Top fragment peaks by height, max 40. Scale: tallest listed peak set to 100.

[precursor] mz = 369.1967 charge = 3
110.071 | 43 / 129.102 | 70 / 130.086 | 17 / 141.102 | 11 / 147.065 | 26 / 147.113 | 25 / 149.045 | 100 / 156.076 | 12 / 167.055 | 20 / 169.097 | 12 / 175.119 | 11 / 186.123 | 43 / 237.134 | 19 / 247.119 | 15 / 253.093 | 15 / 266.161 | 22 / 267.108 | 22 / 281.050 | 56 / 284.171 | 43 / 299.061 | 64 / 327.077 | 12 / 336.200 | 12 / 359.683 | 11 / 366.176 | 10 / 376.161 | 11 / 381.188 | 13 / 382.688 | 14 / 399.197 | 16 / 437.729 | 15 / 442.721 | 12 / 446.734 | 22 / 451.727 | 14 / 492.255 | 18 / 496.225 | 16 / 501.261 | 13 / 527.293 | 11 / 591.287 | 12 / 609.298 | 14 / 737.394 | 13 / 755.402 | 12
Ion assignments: y1 = 147.113; y2 = 284.171; y3 = 399.197; y4 = 527.293; y6 = 755.402; y7 2+ = 446.734; y1-H2O = 129.102; y1-NH3 = 130.086; y2-H2O = 266.161; y3-H2O = 381.188; y6-H2O = 737.394; y7-H2O 2+ = 437.729; a2 = 186.123; int(VHE) = 366.176; H immonium = 110.071
Best hit: NVHEVKDHK
Est. probability: 99%
Other possibilities: none
Modifications: none | Elemental formula: C47H76N16O15 | Precursor mass error: +0.6 ppm | Explained intensity: 41% | Protein match: Protein kinase C alpha type (PRKCA, P17252) | Precursor neutral mass: 1104.568 Da

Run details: The sample material stems from Homo sapiens. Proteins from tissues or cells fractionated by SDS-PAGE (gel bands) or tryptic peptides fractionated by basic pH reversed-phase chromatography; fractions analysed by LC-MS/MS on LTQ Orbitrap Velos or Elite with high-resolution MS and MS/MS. The sample: clinical group: histologically normal; time: adult; material: frontal cortex; extract: basic reversed-phase peptide fractionation; method: basic reversed-phase fractionation, LTQ Orbitrap Elite; fraction: 03. Digestion enzyme: trypsin. Precursors were fragmented using HCD.